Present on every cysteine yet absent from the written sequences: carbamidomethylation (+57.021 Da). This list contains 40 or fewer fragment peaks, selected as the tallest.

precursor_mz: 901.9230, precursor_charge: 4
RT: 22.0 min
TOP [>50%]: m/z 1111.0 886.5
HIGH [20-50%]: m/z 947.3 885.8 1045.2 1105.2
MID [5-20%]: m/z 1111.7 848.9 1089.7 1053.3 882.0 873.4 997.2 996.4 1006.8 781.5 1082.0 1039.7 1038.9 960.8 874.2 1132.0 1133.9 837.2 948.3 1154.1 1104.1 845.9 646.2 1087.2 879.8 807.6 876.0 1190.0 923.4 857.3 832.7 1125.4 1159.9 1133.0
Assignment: DVMQN[Deamidated]HLLQM[Oxidation]LCLVAMEKPASTNSDDVRDEK
How sure: 0.25
Other possibilities: DVMQNHLLQ[Deamidated]M[Oxidation]LCLVAMEKPASTNSDDVRDEK (0.20); DVMQ[Deamidated]NHLLQM[Oxidation]LCLVAMEKPASTNSDDVRDEK (0.20); DVM[Oxidation]QNHLLQ[Deamidated]MLCLVAMEKPASTNSDDVRDEK (0.15)
Positional isomers that this scan does not fully resolve.
Fragment annotation (first sequence):
* 646.2 = y5
* 781.5 = y14 2+
* 807.6 = b13 2+
* 845.9 = y15 2+
* 947.3 = y17 2+
* 960.8 = y25 3+
* 996.4 = y18 2+
* 1053.3 = y19 2+
* 1111.0 = b29 3+

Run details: organism=Homo sapiens. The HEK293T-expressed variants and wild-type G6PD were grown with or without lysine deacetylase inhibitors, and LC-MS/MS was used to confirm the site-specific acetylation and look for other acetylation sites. The sample: strain: HEK293T; material: Flag-immunopurified G6PD from cells; genotype: G6PD site-specific acetyl-lysine K89; extract: in-gel trypsin digest of G6PD band. Digestion was done with trypsin. Instrument: LTQ Orbitrap, CID. The fragment scans are low resolution (about ±0.5 m/z).